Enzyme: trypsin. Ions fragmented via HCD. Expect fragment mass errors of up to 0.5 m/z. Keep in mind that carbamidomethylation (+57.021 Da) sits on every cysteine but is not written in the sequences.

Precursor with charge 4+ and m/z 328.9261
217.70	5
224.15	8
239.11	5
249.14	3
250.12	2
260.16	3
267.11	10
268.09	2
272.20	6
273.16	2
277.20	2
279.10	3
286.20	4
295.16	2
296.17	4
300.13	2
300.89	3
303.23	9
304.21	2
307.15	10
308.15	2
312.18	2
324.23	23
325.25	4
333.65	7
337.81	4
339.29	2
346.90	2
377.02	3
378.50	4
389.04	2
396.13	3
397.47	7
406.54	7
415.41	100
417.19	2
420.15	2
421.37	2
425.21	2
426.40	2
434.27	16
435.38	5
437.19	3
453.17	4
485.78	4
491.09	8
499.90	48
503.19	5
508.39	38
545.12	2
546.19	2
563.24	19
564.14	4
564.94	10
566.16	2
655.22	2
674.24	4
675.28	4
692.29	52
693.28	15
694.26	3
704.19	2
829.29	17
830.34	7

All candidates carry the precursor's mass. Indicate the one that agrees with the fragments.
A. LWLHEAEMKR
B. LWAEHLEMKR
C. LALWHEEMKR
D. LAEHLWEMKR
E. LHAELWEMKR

C, LALWHEEMKR.

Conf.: 0.99
Explained peaks: y2 at 303.23, y3 at 434.27, y4 at 563.24, y5 at 692.29, y6 at 829.29, y6(2+) at 415.41, y7(2+) at 508.39, y8(2+) at 564.94, y3 isotope at 435.38, y4 isotope at 564.14, y5 isotope at 693.28, y6 isotope at 830.34